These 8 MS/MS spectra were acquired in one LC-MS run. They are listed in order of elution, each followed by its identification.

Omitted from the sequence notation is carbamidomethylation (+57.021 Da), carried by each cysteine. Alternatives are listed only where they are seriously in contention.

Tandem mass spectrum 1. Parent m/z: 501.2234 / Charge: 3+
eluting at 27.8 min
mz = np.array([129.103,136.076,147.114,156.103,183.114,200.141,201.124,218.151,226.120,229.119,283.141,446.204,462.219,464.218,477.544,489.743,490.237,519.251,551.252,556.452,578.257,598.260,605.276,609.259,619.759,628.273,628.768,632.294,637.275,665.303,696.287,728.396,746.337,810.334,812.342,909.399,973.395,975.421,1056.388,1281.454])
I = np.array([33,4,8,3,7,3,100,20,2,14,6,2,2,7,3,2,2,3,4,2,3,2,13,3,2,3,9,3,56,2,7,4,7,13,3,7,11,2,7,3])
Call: DLGDKYNSM[+15.9949]EDAK, very high
Share of listed intensity explained: 85%
Bonds covered: 9 of 12
Source protein: Thioredoxin domain-containing protein 5 (TXNDC5, Q8NBS9)
Residues: 101-113
Observed mass: 1500.648 Da
Residues the ladder does not order: D1-L2, G3-D4, E10-D11
Peak labels:
* 129.103 = y1-H2O
* 136.076 = Imm-Y
* 147.114 = y1
* 200.141 = y2-H2O
* 201.124 = a2
* 218.151 = y2
* 229.119 = b2
* 462.219 = y4
* 464.218 = int. GDKY
* 519.251 = y9-CH4SO++
* 551.252 = y9++
* 605.276 = y11-CH4SO++
* 609.259 = y5
* 628.273 = y11-H2O++
* 628.768 = y11-NH3++
* 632.294 = y6-CH4SO
* 637.275 = y11++
* 696.287 = y6
* 746.337 = y7-CH4SO
* 810.334 = y7
* 909.399 = y8-CH4SO
* 973.395 = y8

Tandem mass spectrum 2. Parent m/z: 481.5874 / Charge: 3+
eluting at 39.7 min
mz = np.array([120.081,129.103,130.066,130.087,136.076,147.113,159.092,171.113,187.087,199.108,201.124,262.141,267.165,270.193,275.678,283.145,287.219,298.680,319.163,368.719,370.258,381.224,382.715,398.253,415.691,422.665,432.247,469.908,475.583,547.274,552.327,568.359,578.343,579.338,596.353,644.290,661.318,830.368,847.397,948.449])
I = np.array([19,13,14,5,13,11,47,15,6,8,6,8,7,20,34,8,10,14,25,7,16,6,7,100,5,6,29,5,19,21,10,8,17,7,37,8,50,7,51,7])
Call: RLQPTWNDLGDK, very high
Share of listed intensity explained: 79%
Bonds covered: 10 of 11
Source protein: Thioredoxin domain-containing protein 5 (TXNDC5, Q8NBS9)
Residues: 94-105
Observed mass: 1441.740 Da
Residues the ladder does not order: R1-L2
Peak labels:
* 129.103 = y1-H2O
* 130.087 = y1-NH3
* 147.113 = y1
* 159.092 = Imm-W
* 171.113 = int. LG
* 199.108 = int. PT
* 262.141 = y2
* 270.193 = b2
* 298.680 = b5++
* 319.163 = y3
* 370.258 = a3
* 381.224 = b3-NH3
* 382.715 = b6-H2O++
* 398.253 = b3
* 415.691 = y7-NH3++
* 432.247 = y4
* 475.583 = p-H2O+++
* 547.274 = y5
* 568.359 = a5
* 578.343 = b5-H2O
* 596.353 = b5
* 644.290 = y6-NH3
* 661.318 = y6
* 830.368 = y7-NH3
* 847.397 = y7
* 948.449 = y8

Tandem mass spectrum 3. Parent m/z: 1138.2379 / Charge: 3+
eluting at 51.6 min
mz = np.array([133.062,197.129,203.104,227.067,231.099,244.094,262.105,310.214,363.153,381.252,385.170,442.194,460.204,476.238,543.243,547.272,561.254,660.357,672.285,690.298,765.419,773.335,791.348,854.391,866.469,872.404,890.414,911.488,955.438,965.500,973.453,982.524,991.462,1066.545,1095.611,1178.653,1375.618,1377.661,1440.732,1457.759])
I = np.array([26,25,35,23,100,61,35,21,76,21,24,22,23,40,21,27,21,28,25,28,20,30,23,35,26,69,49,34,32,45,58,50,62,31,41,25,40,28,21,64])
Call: TETGATETVTPSEAPVLAAEPEADKGTVLALTEN, high
Share of listed intensity explained: 72%
Bonds covered: 15 of 33
Source protein: Thioredoxin domain-containing protein 5 (TXNDC5, Q8NBS9)
Residues: 297-330
Observed mass: 3411.692 Da
Residues the ladder does not order: T1-E2, T3-A5, P11-A14, P15-E20, P21-V28
Peak labels:
* 133.062 = y1
* 197.129 = int. PV
* 203.104 = a2
* 231.099 = b2
* 244.094 = y2-H2O
* 262.105 = y2
* 310.214 = int. PVL
* 363.153 = y3
* 381.252 = int. APVL
* 442.194 = b5-H2O
* 460.204 = b5
* 476.238 = y4
* 543.243 = b6-H2O
* 547.272 = y5
* 561.254 = b6
* 660.357 = y6
* 672.285 = b7-H2O
* 690.298 = b7
* 773.335 = b8-H2O
* 791.348 = b8
* 872.404 = b9-H2O
* 890.414 = b9
* 973.453 = b10-H2O
* 991.462 = b10
* 1375.618 = b14
* 1440.732 = y14-NH3
* 1457.759 = y14

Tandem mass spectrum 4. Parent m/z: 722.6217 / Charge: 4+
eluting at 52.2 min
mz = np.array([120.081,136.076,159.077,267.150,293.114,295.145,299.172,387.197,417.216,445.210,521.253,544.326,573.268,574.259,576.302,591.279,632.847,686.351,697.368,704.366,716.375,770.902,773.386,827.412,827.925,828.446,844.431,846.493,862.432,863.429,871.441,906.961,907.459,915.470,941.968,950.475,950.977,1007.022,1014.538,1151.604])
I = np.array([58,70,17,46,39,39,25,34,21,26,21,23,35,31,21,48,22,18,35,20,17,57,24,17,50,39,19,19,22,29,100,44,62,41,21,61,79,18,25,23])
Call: [+43.0058]-LKQGLYELSASNFELHVAQGDHFIK, high
Share of listed intensity explained: 68%
Bonds covered: 14 of 24
Source protein: Thioredoxin domain-containing protein 5 (TXNDC5, Q8NBS9)
Residues: 187-211
Observed mass: 2886.458 Da
Residues the ladder does not order: L1-E7, G20-D21, H22-K25
Peak labels:
* 120.081 = Imm-F
* 136.076 = Imm-Y
* 159.077 = int. SA
* 293.114 = int. YE
* 299.172 = int. QGL
* 544.326 = y4
* 576.302 = y10++
* 632.847 = y11++
* 697.368 = y12++
* 716.375 = y6
* 770.902 = y13++
* 827.412 = y7-NH3
* 827.925 = y14++
* 844.431 = y7
* 862.432 = y15-H2O++
* 871.441 = y15++
* 906.961 = y16++
* 907.459 = y16++ M+1
* 915.470 = y8
* 941.968 = y17-NH3++
* 950.475 = y17++
* 950.977 = y17++ M+1
* 1007.022 = y18++
* 1014.538 = y9
* 1151.604 = y10

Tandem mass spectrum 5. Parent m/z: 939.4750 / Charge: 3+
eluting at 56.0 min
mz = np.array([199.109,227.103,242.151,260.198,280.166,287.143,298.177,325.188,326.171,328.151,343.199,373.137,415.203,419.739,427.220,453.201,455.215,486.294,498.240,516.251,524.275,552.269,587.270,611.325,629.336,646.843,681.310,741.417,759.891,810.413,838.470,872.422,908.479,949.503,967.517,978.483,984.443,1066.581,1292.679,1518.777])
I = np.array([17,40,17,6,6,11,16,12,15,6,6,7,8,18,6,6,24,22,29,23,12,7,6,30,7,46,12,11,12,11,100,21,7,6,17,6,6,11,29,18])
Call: [+42.0106]-MLQTLNEEPVTPEPEVEPPSAPELK, very high
Share of listed intensity explained: 98%
Bonds covered: 15 of 24
Source protein: Thioredoxin domain-containing protein 5 (TXNDC5, Q8NBS9)
Residues: 164-188
Observed mass: 2815.403 Da
Residues the ladder does not order: M1-L2, N6-E7, P9-V10, P12-E13, P14-E15, P19-A21, P22-E23, L24-K25
Peak labels:
* 199.109 = int. TP
* 227.103 = int. EP
* 242.151 = int. LQ
* 260.198 = y2
* 280.166 = int. PVT-H2O
* 287.143 = b2
* 298.177 = int. PVT
* 325.188 = int. LQT-H2O
* 326.171 = int. EPV
* 328.151 = int. TPE
* 343.199 = int. LQT
* 373.137 = int. NEE
* 415.203 = b3
* 419.739 = y8++
* 427.220 = int. EPVT
* 453.201 = int. PEPE
* 455.215 = int. EEPV
* 486.294 = y4
* 498.240 = b4-H2O
* 516.251 = b4
* 524.275 = int. PVTPE
* 552.269 = int. PEPEV
* 611.325 = b5-H2O
* 629.336 = b5
* 646.843 = y12++
* 681.310 = int. PEPEVE
* 741.417 = y7
* 759.891 = y14++
* 810.413 = y15++
* 838.470 = y8
* 872.422 = b7
* 908.479 = y17++
* 949.503 = y9-H2O
* 967.517 = y9
* 984.443 = b8-NH3
* 1066.581 = y10
* 1292.679 = y12
* 1518.777 = y14

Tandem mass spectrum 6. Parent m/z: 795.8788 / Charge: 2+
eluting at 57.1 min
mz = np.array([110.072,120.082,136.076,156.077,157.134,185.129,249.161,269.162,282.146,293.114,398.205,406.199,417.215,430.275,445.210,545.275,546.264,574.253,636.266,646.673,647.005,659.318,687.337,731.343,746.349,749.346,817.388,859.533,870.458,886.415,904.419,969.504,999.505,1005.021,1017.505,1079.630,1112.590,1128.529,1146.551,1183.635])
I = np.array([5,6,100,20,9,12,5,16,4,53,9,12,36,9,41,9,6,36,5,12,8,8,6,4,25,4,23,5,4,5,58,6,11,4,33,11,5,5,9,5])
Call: [-17.0265]-QGLYELSASNFELH, very high
Share of listed intensity explained: 81%
Bonds covered: 11 of 13
Source protein: Thioredoxin domain-containing protein 5 (TXNDC5, Q8NBS9)
Residues: 189-202
Observed mass: 1589.743 Da
Residues the ladder does not order: Q1-L3
Peak labels:
* 110.072 = Imm-H
* 120.082 = Imm-F
* 136.076 = Imm-Y
* 156.077 = y1
* 269.162 = y2
* 282.146 = b3
* 293.114 = int. YE
* 398.205 = y3
* 406.199 = int. LYE
* 417.215 = a4
* 445.210 = b4
* 545.275 = y4
* 574.253 = b5
* 659.318 = y5
* 687.337 = b6
* 746.349 = y6
* 817.388 = y7
* 886.415 = y8-H2O
* 904.419 = y8
* 1017.505 = y9
* 1128.529 = y10-H2O
* 1146.551 = y10

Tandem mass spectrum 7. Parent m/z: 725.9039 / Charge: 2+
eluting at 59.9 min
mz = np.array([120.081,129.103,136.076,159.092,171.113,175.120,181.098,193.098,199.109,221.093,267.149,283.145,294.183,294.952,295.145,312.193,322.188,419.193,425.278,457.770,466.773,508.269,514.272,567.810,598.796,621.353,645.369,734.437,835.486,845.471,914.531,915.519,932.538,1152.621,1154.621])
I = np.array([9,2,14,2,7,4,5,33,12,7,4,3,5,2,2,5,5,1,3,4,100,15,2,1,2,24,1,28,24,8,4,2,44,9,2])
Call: [+43.0058]-VRGYPTLLWFR, very high
Share of listed intensity explained: 93%
Bonds covered: 8 of 10
Source protein: Thioredoxin domain-containing protein 5 (TXNDC5, Q8NBS9)
Residues: 259-269
Observed mass: 1449.793 Da
Residues the ladder does not order: V1-R2, G3-Y4
Peak labels:
* 120.081 = Imm-F
* 136.076 = Imm-Y
* 159.092 = Imm-W
* 171.113 = int. PT-CO
* 175.120 = y1
* 181.098 = int. PT-H2O
* 193.098 = int. GY-CO
* 199.109 = int. PT
* 221.093 = int. GY
* 294.183 = int. PTL-H2O
* 312.193 = int. PTL
* 322.188 = y2
* 419.193 = int. GYPT
* 425.278 = int. PTLL
* 457.770 = y7-H2O++
* 466.773 = y7++
* 508.269 = y3
* 567.810 = y9-H2O++
* 621.353 = y4
* 734.437 = y5
* 835.486 = y6
* 914.531 = y7-H2O
* 915.519 = y7-NH3
* 932.538 = y7
* 1152.621 = y9

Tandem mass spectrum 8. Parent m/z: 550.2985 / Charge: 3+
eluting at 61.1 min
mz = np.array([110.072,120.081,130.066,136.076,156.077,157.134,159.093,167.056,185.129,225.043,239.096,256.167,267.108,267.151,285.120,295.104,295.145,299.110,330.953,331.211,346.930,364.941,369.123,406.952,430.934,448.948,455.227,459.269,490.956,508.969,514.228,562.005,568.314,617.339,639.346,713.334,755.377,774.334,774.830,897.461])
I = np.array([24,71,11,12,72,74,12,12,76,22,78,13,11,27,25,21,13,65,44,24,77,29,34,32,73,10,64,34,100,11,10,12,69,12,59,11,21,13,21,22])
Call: ALAPTWEQLALGLEH, very high
Share of listed intensity explained: 39%
Bonds covered: 8 of 14
Source protein: Thioredoxin domain-containing protein 5 (TXNDC5, Q8NBS9)
Residues: 222-236
Observed mass: 1647.874 Da
Residues the ladder does not order: A1-L2, P4-Q8, G12-L13
Peak labels:
* 110.072 = Imm-H
* 156.077 = y1
* 157.134 = a2
* 159.093 = Imm-W
* 185.129 = b2
* 256.167 = b3
* 267.108 = y2-H2O
* 285.120 = y2
* 455.227 = y4
* 514.228 = int. PTWE
* 568.314 = y5
* 639.346 = y6
* 755.377 = int. PTWEQL
* 897.461 = b8

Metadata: Derived from Homo sapiens. Fragmentation was done with HCD.